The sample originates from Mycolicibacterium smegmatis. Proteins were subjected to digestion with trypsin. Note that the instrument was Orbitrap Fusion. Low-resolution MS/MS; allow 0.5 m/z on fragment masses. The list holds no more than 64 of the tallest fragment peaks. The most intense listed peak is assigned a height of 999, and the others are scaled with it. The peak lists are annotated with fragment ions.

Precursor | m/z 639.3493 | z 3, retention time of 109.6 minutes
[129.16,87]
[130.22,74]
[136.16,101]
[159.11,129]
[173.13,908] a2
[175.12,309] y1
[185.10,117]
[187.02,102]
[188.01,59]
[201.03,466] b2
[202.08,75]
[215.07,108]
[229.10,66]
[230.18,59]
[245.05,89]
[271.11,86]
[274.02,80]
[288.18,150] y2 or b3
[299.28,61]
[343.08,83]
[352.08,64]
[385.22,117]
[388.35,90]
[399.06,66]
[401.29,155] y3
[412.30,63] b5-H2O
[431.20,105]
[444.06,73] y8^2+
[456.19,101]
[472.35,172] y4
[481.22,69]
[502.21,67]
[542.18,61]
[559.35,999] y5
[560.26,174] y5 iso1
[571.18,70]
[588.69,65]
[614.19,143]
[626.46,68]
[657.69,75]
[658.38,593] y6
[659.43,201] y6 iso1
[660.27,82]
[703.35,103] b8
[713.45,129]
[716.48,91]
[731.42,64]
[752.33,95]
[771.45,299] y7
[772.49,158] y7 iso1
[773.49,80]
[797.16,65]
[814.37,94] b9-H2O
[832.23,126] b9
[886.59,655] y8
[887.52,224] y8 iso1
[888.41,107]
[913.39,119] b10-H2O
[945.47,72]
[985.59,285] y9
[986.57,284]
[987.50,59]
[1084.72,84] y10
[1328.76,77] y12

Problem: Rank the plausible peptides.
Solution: TVSAASADEVVDLVSALIR (almost certain, 99%)

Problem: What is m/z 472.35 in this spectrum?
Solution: The annotation at m/z 472.35 is y4, which stands for the last 4 residues (ALIR), charge 1+.

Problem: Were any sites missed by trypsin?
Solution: None were missed.

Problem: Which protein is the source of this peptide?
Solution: Peptidase M20 (MSMEG_4200, A0QZZ1), residues 2 to 20.

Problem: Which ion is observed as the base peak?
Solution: m/z 559.35 is y5: the last 5 residues (SALIR), charge 1+.